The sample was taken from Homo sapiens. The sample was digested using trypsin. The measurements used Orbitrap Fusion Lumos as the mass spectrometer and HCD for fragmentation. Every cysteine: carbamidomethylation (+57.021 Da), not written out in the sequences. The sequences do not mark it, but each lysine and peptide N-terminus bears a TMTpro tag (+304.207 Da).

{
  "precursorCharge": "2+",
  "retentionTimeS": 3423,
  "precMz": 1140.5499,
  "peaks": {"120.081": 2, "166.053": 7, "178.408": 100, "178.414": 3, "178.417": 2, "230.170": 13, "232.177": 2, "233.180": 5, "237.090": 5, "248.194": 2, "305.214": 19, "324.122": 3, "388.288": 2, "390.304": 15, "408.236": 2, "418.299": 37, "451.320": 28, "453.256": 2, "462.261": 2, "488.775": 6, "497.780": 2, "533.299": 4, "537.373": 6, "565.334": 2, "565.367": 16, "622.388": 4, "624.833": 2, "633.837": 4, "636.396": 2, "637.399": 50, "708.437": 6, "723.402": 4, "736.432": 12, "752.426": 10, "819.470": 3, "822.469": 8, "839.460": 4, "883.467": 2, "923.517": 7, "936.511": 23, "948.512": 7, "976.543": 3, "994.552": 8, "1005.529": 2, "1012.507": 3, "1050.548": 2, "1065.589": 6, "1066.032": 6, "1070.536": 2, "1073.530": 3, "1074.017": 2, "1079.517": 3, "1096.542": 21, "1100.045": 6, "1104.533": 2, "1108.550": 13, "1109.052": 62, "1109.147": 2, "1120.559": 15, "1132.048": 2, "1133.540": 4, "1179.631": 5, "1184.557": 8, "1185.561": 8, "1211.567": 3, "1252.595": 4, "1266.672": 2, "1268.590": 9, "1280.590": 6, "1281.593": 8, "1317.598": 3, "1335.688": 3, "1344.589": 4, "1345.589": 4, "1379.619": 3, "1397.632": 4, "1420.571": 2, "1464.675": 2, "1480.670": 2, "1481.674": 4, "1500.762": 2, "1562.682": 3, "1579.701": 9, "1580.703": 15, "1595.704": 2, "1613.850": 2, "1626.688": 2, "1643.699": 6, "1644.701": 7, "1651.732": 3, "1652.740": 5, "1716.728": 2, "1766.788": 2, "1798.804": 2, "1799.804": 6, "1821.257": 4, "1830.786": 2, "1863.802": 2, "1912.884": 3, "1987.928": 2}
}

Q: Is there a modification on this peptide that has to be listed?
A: Yes, modified as follows: oxidation on M5.

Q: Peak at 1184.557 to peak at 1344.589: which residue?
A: It works out to 160.032, which fits cysteine (C) with carbamidomethylation (residue mass 160.031).

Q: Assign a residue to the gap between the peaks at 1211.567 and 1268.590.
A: The peaks are 57.023 apart, matching glycine (G) with residue mass 57.021.

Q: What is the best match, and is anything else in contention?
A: LFGNM[Oxidation]EGDCPSDWK, confident

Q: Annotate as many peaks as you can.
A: 637.40 = y2, 418.30 = b1, 451.32 = y1, 936.51 = y5, 1096.54 = y6, 305.21 = whole tag, 565.37 = b2, 1120.56 = b8-CH4SO, 390.30 = a1, 1580.70 = b12-CH4SO M+1, 1108.55 = precursor-CH4SO^2+, 736.43 = b4, 752.43 = y3, 1268.59 = y8, 1579.70 = b12-CH4SO, 1281.59 = b9-CH4SO M+1, 1185.56 = b8 M+1, 1184.56 = b8, 1644.70 = b12 M+1, 948.51 = b6-CH4SO, 1280.59 = b9-CH4SO, 1643.70 = b12, 708.44 = a4, 537.37 = a2, 1652.74 = y12-CH4SO M+1, 622.39 = b3, 1345.59 = b9 M+1, 1397.63 = y9, 839.46 = y4, 1344.59 = b9, 1651.73 = y12-CH4SO, 1012.51 = b6, 819.47 = b5-CH4SO, 1211.57 = y7, 1379.62 = y9-H2O, 1079.52 = y6-NH3, 1798.80 = y13-CH4SO, 883.47 = b5, 1480.67 = y10-CH4SO, 120.08 = immonium F, 1005.53 = b7-CH4SO, 1464.68 = b11-CH4SO